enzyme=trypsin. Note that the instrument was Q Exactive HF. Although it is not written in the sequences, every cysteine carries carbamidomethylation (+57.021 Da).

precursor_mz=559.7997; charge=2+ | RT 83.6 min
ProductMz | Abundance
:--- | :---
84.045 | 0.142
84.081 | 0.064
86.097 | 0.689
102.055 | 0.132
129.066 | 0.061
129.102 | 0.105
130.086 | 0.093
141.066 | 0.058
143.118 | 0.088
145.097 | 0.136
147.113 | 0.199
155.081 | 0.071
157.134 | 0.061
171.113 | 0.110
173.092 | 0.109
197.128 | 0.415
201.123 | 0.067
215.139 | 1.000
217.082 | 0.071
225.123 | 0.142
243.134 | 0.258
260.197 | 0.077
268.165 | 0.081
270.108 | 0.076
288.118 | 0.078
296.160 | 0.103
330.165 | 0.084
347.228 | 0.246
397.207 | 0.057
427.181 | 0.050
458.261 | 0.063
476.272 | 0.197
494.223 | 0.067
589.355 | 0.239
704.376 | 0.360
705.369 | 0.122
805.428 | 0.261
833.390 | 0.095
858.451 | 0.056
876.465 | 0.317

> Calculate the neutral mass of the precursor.
From (m/z − 1.00728) × 2 we get 1117.585 Da.

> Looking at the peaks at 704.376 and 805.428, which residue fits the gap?
The two peaks differ by 101.052; this matches threonine (T), residue mass 101.048.

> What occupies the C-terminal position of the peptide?
Lysine [K].

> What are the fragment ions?
  215.139 a2
  86.097 imm(L/I)
  704.376 y6
  876.465 y8
  805.428 y7
  243.134 b2
  347.228 y3
  589.355 y5
  147.113 y1
  476.272 y4
  84.045 imm(E-H2O)
  225.123 b2-H2O
  145.097 int AT-CO
  102.055 a1
  173.092 int AT
  129.102 y1-H2O
  296.160 b3-H2O
  130.086 y1-NH3
  330.165 int TDI
  288.118 int ATD
  260.197 y2
  270.108 int ATD-H2O
  217.082 int TD
  155.081 int AT-H2O
  201.123 int SL
  84.081 imm(K-NH3)
  458.261 y4-H2O
  397.207 b4-H2O
  858.451 y8-H2O

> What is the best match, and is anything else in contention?
ELATDIESLK (0.99)

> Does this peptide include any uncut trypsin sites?
No.

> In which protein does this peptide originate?
Cyanobacterial aminoacyl-tRNA synthetase CAAD domain-containing protein (LOC100775367, I1MKN8), residues 147 to 156 (shared; other genes: 2).